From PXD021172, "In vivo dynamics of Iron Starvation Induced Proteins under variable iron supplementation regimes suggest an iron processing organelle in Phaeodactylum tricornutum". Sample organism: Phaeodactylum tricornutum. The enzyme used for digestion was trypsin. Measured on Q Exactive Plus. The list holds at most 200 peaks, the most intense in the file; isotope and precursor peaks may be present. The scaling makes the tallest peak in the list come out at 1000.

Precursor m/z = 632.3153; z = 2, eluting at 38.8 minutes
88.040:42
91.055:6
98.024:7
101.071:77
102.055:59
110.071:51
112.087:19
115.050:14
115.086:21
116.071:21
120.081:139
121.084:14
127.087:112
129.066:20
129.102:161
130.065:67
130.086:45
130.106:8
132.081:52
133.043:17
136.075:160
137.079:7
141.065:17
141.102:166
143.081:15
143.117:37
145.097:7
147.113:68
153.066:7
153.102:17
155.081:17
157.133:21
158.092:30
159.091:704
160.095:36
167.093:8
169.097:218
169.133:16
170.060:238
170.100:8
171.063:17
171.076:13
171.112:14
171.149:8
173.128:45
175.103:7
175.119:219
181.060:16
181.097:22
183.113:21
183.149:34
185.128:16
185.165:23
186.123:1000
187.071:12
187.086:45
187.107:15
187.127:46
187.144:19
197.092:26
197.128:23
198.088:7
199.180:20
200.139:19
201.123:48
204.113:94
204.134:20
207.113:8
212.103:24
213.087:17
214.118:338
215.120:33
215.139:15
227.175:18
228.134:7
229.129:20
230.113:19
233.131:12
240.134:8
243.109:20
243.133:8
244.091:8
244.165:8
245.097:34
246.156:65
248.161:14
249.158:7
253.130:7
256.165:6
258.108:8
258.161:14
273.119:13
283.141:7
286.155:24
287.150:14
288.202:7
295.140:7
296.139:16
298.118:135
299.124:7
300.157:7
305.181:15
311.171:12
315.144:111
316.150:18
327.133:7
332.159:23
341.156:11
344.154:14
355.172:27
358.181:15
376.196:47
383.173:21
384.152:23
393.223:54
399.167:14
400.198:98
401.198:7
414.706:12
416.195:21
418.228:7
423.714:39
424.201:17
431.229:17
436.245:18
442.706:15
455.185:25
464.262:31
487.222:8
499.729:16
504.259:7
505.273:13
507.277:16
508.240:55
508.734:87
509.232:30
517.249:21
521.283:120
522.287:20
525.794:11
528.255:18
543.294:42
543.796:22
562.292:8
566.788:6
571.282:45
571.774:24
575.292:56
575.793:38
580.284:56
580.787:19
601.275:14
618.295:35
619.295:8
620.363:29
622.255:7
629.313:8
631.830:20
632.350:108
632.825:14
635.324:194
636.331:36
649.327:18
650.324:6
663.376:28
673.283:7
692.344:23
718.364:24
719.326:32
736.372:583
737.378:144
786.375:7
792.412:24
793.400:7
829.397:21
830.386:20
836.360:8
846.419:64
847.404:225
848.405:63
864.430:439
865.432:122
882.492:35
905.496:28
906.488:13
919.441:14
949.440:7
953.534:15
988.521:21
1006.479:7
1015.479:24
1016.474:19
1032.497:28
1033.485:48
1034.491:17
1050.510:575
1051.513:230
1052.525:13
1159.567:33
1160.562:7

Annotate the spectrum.
175.119 y1; 246.156 y2; 393.223 y3; 464.262 y4; 521.283 y5; 635.324 y6; 736.372 y7; 864.430 y8; 1050.510 y9; 575.292 y10++; 214.118 b2; 400.198 b3; 528.255 b4; 158.092 y1-NH3; 229.129 y2-NH3; 376.196 y3-NH3; 504.259 y5-NH3; 618.295 y6-NH3; 718.364 y7-H2O; 846.419 y8-H2O; 847.404 y8-NH3; 423.714 y8-H2O++; 424.201 y8-NH3++; 1032.497 y9-H2O; 1033.485 y9-NH3; 517.249 y9-NH3++; 197.092 b2-NH3; 383.173 b3-NH3; 186.123 a2; 129.066 int(GA); 212.103 int(QT-H2O); 230.113 int(QT); 243.109 int(NGA); 258.161 int(VW-CO); 273.119 int(TNG); 286.155 int(VW); 287.150 int(WQ-CO); 315.144 int(WQ); 344.154 int(QTN); 416.195 int(WQT); 101.071 imm(Q); 112.087 imm(R-NH3); 120.081 imm(F); 159.091 imm(W); 121.084 imm(F) 13C; 160.095 imm(W) 13C; 215.120 b2 13C; 316.150 int(WQ) 13C; 401.198 b3 13C; 522.287 y5 13C; 575.793 y10++ 13C; 619.295 y6-NH3 13C; 636.331 y6 13C; 737.378 y7 13C; 848.405 y8-NH3 13C; 865.432 y8 13C; 1034.491 y9-NH3 13C; 1051.513 y9 13C; 1052.525 y9 13C2

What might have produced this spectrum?
* NVWQTNGAFAR: very strong
Probable second peptide in the scan: VNPAYVIATSTK, 2+, precursor 632.35. Ions: 147.113 y1; 248.161 y2; 311.171 b3; 507.277 y5; 620.363 y6; 882.492 y8; 953.534 y9